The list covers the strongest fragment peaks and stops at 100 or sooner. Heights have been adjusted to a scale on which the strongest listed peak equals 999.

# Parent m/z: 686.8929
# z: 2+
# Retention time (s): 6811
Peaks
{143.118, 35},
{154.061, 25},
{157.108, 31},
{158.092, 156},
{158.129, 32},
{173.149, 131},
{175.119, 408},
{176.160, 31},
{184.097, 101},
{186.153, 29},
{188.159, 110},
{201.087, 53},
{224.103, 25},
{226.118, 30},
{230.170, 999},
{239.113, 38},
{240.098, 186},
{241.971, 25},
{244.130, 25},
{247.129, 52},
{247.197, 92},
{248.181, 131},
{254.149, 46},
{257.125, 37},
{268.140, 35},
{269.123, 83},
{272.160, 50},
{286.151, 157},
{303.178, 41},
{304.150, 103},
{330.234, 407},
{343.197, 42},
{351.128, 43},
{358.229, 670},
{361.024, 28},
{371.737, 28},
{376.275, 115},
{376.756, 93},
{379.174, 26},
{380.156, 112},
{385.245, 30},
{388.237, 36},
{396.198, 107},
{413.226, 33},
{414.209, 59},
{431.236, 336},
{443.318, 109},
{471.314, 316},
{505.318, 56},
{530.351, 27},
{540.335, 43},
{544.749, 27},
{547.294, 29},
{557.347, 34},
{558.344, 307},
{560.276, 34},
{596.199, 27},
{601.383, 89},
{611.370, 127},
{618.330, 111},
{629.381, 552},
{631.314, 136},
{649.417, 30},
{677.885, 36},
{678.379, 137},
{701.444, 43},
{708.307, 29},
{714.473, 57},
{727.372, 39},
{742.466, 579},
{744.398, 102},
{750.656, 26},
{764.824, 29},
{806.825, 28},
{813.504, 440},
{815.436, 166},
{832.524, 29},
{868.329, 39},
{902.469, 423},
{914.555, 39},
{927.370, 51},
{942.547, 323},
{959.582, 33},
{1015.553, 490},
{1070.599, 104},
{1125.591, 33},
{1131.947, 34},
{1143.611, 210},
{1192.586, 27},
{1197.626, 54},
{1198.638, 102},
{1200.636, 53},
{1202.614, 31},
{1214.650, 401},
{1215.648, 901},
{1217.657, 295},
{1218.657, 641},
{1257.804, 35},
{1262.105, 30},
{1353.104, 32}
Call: [+229.1629]-QLSALAEQQR
Reliability: firm
Competing matches: none close
Mods: a TMT 6/10/11-plex tag on the N-terminus
Formula: C55[13C]4H102N17[15N]O19
Theoretical neutral mass: 1371.7673 Da
Error: +2.9 ppm
Backbone bonds with an ion: 9 of 9
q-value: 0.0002
Measured neutral mass: 1371.771 Da
Ion assignments:
m/z 157.108: y1-H2O
m/z 158.092: y1-NH3
m/z 175.119: y1
m/z 201.087: int. AE
m/z 230.170: intact tag
m/z 254.149: int. LSA-H2O
m/z 257.125: int. QQ
m/z 272.160: int. LSA
m/z 286.151: y2-NH3
m/z 303.178: y2
m/z 330.234: a1
m/z 343.197: int. SALA
m/z 358.229: b1
m/z 385.245: int. LSAL
m/z 413.226: y3-H2O
m/z 414.209: y3-NH3
m/z 431.236: y3
m/z 443.318: a2
m/z 471.314: b2
m/z 530.351: a3
m/z 540.335: b3-H2O
m/z 558.344: b3
m/z 560.276: y4
m/z 601.383: a4
m/z 611.370: b4-H2O
m/z 629.381: b4
m/z 631.314: y5
m/z 677.885: p-H2O^2
m/z 678.379: p-NH3^2
m/z 714.473: a5
m/z 727.372: y6-NH3
m/z 742.466: b5
m/z 744.398: y6
m/z 813.504: b6
m/z 815.436: y7
m/z 902.469: y8
m/z 914.555: a7
m/z 942.547: b7
m/z 1015.553: y9
m/z 1070.599: b8

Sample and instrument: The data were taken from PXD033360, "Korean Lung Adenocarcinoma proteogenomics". This sample is of Homo sapiens origin. Recorded for this sample: material: lung tissue; clinical group: never-smoker lung adenocarcinoma without EGFR or ALK alteration; extract: tryptic peptides, high-pH reversed-phase fraction, global proteome; fraction: 16. Digestion protease: trypsin. Which instrument and fragmentation? Q Exactive and HCD.